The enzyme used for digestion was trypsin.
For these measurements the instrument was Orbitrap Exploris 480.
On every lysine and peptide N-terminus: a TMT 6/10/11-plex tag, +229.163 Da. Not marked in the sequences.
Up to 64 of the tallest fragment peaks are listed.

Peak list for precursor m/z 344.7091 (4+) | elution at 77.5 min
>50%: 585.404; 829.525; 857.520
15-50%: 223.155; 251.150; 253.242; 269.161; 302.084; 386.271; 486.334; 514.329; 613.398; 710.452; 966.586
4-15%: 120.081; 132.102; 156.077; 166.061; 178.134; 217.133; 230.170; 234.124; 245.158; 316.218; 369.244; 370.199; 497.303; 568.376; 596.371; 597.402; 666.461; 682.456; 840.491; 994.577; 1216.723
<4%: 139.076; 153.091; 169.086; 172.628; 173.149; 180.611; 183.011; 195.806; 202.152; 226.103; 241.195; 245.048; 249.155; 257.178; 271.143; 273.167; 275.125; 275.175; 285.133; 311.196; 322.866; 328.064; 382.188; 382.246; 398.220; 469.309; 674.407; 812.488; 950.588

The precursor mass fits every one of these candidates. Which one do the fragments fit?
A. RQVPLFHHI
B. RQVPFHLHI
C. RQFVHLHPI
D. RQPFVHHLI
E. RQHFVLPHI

RQVPFHLHI, candidate B. A count of matched b and y ions gives 6 for A, 9 for B, 3 for C, 6 for D and 4 for E.

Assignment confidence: almost certain, 99%
Matched peaks:
- 120.08: F immonium
- 132.10: y1
- 230.17: cleaved tag
- 249.16: b2-NH3++
- 251.15: y2-H2O
- 269.16: y2
- 285.13: internal-FH
- 382.19: internal-PFH
- 382.25: y3
- 386.27: b1
- 398.22: internal-FHL
- 486.33: a2
- 497.30: b2-NH3
- 514.33: b2
- 585.40: a3
- 596.37: b3-NH3
- 613.40: b3
- 682.46: a4
- 710.45: b4
- 829.53: a5
- 840.49: b5-NH3
- 857.52: b5
- 966.59: a6
- 994.58: b6